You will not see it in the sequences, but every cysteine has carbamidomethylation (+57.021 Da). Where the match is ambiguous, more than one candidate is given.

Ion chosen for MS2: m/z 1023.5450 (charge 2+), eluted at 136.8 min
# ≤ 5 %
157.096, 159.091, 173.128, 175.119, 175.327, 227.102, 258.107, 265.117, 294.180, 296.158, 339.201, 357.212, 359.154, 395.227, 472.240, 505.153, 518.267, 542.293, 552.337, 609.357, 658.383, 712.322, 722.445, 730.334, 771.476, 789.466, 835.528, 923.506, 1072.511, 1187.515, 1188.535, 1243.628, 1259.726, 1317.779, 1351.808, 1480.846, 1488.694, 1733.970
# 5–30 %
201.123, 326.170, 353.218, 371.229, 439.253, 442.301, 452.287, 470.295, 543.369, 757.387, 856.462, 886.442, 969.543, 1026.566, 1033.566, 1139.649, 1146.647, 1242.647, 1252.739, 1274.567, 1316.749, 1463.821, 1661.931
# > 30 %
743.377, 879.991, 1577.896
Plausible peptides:
- AESPPTFGLLFDIDGVLVR | 99%
PTMs: none; Bonds covered: 12 of 18; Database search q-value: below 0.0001; Taxon: Cricetulus griseus; Neutral mass: 2045.075 Da; Order not shown by the fragments: A1-E2, P5-T6, F11-D12, G15-V18
Peak assignments:
y1 175.119
y5 543.369
y6 658.383
y7 771.476
y9 1033.566
y10 1146.647
y11 1259.726
y12 1316.749
y13 1463.821
y15 1661.931
y16 2+ 879.991
y17 2+ 923.506
b7 730.334
b7-H2O 712.322
PPT internal 296.158

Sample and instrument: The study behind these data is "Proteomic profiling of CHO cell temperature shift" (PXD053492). Sample: Cricetulus griseus. The protease used was trypsin. The instrument was Orbitrap Eclipse, and the fragmentation method was HCD.